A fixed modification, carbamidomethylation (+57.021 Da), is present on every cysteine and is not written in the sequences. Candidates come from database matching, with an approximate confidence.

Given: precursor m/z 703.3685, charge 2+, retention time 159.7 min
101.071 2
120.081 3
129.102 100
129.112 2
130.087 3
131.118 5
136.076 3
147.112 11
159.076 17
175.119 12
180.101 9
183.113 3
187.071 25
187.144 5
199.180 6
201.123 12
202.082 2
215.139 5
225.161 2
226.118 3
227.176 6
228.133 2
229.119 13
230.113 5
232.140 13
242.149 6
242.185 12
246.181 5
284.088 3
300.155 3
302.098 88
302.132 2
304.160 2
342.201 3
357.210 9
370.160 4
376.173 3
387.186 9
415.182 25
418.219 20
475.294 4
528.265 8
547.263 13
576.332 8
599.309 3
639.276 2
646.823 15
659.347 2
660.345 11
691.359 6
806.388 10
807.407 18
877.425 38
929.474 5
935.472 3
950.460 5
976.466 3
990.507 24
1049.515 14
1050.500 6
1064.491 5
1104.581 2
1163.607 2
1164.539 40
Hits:
1. LKDNQFLEWGR, strong
Formula: C64H96N18O18; Share of listed intensity explained: 27%; Bonds covered: 10 of 10; From protein: MAGUK p55 subfamily member 2 (TRIADDRAFT_63748, B3RRY4); Location: 424-434; Measured neutral mass: 1404.722 Da; Order not shown by the fragments: none
Ions assigned:
mz,ion
101.071,Imm-Q
120.081,Imm-F
129.112,Imm-R
175.119,y1
225.161,b2-NH3
232.140,y2
242.185,b2
357.210,b3
418.219,y3
547.263,y4
599.309,b5
646.823,y10(2+)
660.345,y5
807.407,y6
935.472,y7
1049.515,y8
1164.539,y9

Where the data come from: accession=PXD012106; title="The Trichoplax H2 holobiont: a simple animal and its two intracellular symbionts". The sample comes from Trichoplax sp. H2. Recorded for this sample: material: whole animals. The digestion used trypsin. Note that the data were acquired on Q Exactive with HCD fragmentation.